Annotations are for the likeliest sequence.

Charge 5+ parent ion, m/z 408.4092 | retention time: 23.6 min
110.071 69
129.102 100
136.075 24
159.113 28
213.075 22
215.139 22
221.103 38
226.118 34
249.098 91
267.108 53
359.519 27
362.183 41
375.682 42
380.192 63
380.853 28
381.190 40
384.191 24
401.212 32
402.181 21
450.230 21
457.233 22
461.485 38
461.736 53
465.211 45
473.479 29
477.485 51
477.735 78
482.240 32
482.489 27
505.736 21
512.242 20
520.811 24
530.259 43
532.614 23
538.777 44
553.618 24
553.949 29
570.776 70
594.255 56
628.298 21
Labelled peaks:
- 110.071: immonium H
- 129.102: y1-H2O
- 136.075: immonium Y
- 215.139: a2
- 362.183: b3-H2O
- 380.192: b3
- 380.853: y10+++
- 381.190: y10+++ 13C
- 401.212: y4-CH4SO
- 465.211: y4
- 530.259: y5-CH4SO
- 538.777: y10-CH4SO++
- 553.618: y14+++
- 553.949: y14+++ 13C
- 570.776: y10++
- 594.255: y5
Rank 1: IEHLYKNPQAHIEGNM[Oxidation]K (0.90)
Monoisotopic mass: 2037.0102 Da | Explained intensity: 47% | Bonds covered: 4 of 16 | Neutral mass: 2037.010 Da

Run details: Organism(s): Homo sapiens. The protease used was trypsin. The peptide ions were fragmented by HCD.